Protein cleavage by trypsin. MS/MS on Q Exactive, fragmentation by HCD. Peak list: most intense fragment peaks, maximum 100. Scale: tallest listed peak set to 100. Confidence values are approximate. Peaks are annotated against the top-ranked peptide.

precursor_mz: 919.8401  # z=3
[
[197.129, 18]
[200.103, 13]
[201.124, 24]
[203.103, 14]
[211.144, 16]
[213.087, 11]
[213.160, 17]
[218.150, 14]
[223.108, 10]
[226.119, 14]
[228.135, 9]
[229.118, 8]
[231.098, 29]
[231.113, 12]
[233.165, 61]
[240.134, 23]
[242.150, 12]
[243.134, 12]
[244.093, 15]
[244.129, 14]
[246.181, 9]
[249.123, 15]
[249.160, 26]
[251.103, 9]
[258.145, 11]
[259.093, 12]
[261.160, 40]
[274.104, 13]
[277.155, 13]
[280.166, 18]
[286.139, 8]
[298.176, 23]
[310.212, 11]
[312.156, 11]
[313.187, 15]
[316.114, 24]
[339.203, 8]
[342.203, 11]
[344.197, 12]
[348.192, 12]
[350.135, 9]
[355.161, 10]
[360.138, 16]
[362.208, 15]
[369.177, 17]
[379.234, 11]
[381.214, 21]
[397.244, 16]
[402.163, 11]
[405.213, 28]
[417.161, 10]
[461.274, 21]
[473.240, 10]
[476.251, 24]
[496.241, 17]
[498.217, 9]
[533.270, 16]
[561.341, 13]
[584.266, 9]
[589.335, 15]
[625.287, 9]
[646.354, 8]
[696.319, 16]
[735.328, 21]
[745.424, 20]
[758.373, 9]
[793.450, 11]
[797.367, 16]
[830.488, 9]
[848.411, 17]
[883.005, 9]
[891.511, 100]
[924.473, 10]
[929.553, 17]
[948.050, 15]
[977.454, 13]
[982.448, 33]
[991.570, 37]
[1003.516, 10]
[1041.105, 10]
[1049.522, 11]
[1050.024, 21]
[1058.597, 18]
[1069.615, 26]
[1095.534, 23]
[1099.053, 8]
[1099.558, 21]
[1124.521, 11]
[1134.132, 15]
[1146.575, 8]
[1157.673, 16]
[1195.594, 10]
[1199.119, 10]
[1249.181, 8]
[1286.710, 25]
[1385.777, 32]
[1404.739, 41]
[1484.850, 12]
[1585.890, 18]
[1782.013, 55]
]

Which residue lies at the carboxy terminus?
Lysine [K].

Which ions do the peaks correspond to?
226.119: internal-GVS-H2O, 233.165: a2+, 244.129: internal-GVS, 246.181: y2+, 261.160: b2+, 280.166: internal-SIP-H2O, 286.139: internal-EGV, 298.176: internal-SIP, 310.212: internal-IPV, 316.114: internal-EEG, 344.197: b3-H2O+, 360.138: internal-TEE, 362.208: b3+, 397.244: internal-VSIP, 417.161: internal-TEEG, 461.274: y4+, 473.240: b4-H2O+, 758.373: b7-H2O+, 793.450: y14++, 830.488: y7+, 883.005: y16-NH3++, 891.511: y16++, 929.553: y8+, 948.050: y17++, 991.570: y18++, 1041.105: y19++, 1058.597: y9+, 1069.615: y20++, 1134.132: y21++, 1157.673: y10+, 1249.181: y23++, 1286.710: y11+, 1385.777: y12+, 1484.850: y13+, 1585.890: y14+, 1782.013: y16+

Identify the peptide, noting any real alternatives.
{"IFTEEGVSIPVTVVEVEVNRVSQVK": 0.99}

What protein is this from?
Large ribosomal subunit protein uL3 (rplC, B6EPS5), residues 14 to 38.